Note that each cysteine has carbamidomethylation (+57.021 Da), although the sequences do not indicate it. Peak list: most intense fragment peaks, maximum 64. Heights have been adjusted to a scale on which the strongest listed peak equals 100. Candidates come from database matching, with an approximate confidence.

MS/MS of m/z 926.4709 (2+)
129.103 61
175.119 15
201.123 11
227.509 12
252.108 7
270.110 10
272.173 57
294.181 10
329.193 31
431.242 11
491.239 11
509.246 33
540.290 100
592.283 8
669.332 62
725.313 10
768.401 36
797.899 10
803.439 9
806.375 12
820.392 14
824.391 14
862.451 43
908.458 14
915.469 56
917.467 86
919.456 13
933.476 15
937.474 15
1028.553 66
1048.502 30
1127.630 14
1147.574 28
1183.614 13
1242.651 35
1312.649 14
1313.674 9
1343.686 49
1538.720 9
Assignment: EKGGHTDVLFVEPNPGR
Assignment confidence: 0.99
Other candidates: none found
Calculated mass: 1850.9275 Da; Error: -0.1 ppm; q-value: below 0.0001; From protein: Xaa-Pro aminopeptidase (pepP, Q1DAR8); Neutral mass: 1850.927 Da; Order not shown by the fragments: E1-K2, G3-H5, P13-N14, P15-G16
Peak identities:
129.103 61 ?
175.119 15 y1+
201.123 11 ?
227.509 12 ?
252.108 7 GGH internal
270.110 10 ?
272.173 57 ?
294.181 10 ?
329.193 31 y3+
431.242 11 ?
491.239 11 b5-H2O+
509.246 33 b5+
540.290 100 y5+
592.283 8 b6-H2O+
669.332 62 y6+
725.313 10 b7+
768.401 36 y7+
797.899 10 y15++
803.439 9 ?
806.375 12 b8-H2O+
820.392 14 ?
824.391 14 b8+
862.451 43 ?
908.458 14 ?
915.469 56 y8+
917.467 86 parent-H2O++
919.456 13 b9-H2O+
933.476 15 ?
937.474 15 b9+
1028.553 66 y9+
1048.502 30 ?
1127.630 14 y10+
1147.574 28 ?
1183.614 13 b11+
1242.651 35 y11+
1312.649 14 b12+
1313.674 9 ?
1343.686 49 y12+
1538.720 9 ?

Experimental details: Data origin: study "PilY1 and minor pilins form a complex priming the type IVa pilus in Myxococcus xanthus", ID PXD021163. Organism: Myxococcus xanthus DK 1622. Sample details: strain: DK1622 derivative. Proteolysis was carried out with trypsin. MS/MS acquired on Q Exactive.